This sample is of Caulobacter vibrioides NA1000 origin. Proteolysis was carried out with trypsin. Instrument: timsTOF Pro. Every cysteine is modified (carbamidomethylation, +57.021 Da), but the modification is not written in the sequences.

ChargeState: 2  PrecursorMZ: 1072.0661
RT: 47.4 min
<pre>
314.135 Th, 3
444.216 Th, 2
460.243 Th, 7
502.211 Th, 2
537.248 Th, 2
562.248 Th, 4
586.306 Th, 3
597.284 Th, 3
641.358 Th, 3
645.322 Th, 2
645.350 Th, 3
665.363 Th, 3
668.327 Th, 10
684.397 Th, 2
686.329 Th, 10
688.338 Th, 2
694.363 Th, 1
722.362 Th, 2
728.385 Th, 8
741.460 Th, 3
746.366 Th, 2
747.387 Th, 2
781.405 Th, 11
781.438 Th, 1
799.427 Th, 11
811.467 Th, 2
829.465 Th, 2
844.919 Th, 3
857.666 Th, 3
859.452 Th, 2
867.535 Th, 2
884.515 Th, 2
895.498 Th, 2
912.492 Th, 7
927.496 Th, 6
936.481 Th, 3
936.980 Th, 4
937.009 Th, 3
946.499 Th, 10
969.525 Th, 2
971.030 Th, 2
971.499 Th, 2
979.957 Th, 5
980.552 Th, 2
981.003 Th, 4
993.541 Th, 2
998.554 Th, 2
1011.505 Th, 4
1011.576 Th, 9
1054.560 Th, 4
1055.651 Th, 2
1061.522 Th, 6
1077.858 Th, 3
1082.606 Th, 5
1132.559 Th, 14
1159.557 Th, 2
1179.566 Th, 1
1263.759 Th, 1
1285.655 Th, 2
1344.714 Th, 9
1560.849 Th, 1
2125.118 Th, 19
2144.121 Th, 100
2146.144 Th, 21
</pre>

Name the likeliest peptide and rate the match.
IASPSETILVADSLTGQDAVR
How sure: 99%
Could also be: none

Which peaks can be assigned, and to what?
mz,ion
314.14,internal PSE
460.24,y4
645.32,y6
668.33,b7-H2O
686.33,b7
746.37,y7
781.41,b8-H2O
799.43,b8
859.45,y8
912.49,b9
927.50,y18-H2O^2
936.48,y18^2
936.98,y18^2 13C
946.50,y9
971.50,y19-NH3^2
993.54,b10-H2O
1011.58,b10
1061.52,y10
1082.61,b11
1132.56,y11
1344.71,y13

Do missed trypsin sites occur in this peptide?
It has none.

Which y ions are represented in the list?
y4, y6, y7, y8, y9, y10, y11, y13 and y18.

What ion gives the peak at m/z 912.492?
Peak at m/z 912.492, assigned b9: the first 9 residues (IASPSETIL), charge 1+.